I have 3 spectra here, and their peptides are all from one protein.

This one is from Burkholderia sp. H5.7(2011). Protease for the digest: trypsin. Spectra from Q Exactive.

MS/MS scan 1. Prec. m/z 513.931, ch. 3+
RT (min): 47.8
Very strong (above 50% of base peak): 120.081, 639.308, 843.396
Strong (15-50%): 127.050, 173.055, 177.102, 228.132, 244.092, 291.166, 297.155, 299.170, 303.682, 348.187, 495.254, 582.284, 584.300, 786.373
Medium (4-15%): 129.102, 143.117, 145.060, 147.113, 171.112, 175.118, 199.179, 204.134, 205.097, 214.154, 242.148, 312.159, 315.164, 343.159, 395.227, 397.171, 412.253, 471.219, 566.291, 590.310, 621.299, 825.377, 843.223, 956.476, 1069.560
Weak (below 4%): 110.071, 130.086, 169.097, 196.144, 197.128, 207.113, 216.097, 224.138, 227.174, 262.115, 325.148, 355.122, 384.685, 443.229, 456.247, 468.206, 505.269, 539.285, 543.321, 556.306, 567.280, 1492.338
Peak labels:
- imm. F, 120.081
- y9+, 843.396
- y7+, 639.308
- y4+, 348.187
- b3+, 244.092
- y5+, 495.254
- internal GF-CO, 177.102
- internal AVQ, 299.170
- y6+, 582.284
- b6+, 584.300
- y3+, 291.166
- y8+, 786.373
- internal VQ, 228.132
- b2+, 173.055
- b4+, 343.159
- y2+, 204.134
- internal QL, 242.148
- internal GF, 205.097
- y1-H2O+, 129.102
- internal AV-CO, 143.117
- b5+, 471.219
- internal QL-CO, 214.154
- y9-H2O+, 825.377
- y10+, 956.476
- internal LI-CO, 199.179
- internal AV, 171.112
- internal AVQL, 412.253
- a4+, 315.164
- a2+, 145.060
- b6-H2O+, 566.291
- y1+, 147.113
- y11+, 1069.560
- y12-H2O++, 590.310
- y7-H2O+, 621.299
- a3+, 216.097
- y1-NH3+, 130.086
- b6-NH3+, 567.280
- a6+, 556.306
- internal LI, 227.174
- y8-H2O++, 384.685
- b4-H2O+, 325.148
Proposed sequence: GDAVQLIGFGSFGSGK
Assignment confidence: 99%

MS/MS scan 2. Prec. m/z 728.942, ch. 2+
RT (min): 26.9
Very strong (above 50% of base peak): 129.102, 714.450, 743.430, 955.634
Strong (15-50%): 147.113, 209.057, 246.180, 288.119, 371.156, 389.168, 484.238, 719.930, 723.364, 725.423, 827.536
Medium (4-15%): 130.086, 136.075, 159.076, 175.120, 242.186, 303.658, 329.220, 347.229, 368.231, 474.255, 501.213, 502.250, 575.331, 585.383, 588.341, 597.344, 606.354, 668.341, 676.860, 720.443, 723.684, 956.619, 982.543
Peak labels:
- y7+, 714.450
- b7+, 743.430
- y1-H2O+, 129.102
- y9+, 955.634
- y8+, 827.536
- b5-H2O+, 484.238
- b4+, 389.168
- b4-H2O+, 371.156
- b3+, 288.119
- parent-H2O++, 719.930
- y2+, 246.180
- y1+, 147.113
- b7-H2O+, 725.423
- b12-H2O++, 597.344
- y11++, 585.383
- b5+, 502.250
- b12++, 606.354
- internal PAAK, 368.231
- b2+, 159.076
- a5+, 474.255
- y3+, 347.229
- y1-NH3+, 130.086
- internal IK, 242.186
- y3-H2O+, 329.220
Proposed sequence: TGETIKIPAAKTVK
Assignment confidence: 99%

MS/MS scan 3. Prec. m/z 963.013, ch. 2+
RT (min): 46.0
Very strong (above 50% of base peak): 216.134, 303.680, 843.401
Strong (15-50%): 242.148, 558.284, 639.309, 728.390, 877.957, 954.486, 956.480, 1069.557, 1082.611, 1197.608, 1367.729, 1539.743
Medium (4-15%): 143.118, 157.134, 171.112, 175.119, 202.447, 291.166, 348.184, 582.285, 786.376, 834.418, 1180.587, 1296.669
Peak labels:
- y9+, 843.401
- internal SK, 216.134
- y10+, 956.480
- y12+, 1197.608
- b6+, 558.284
- y11+, 1069.557
- y18++, 877.957
- y7+, 639.309
- b11+, 1082.611
- b8+, 728.390
- y16+, 1539.743
- parent-NH3++, 954.486
- y14+, 1367.729
- internal QL, 242.148
- y12-NH3+, 1180.587
- y8+, 786.376
- y4+, 348.184
- a2+, 143.118
- y13+, 1296.669
- b2+, 171.112
- y3+, 291.166
- y6+, 582.285
Proposed sequence: AVSKGDAVQLIGFGSFGSGK
Assignment confidence: 99%

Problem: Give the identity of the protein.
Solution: Bacterial DNA-binding family protein (hupB, A0A081V8L5, Burkholderia cepacia).

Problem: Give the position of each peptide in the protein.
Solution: AVSKGDAVQLIGFGSFGSGK (35-54), GDAVQLIGFGSFGSGK (39-54), TGETIKIPAAKTVK (65-78).

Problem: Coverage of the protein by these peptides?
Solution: 37% of the protein: 34 of 92 residues.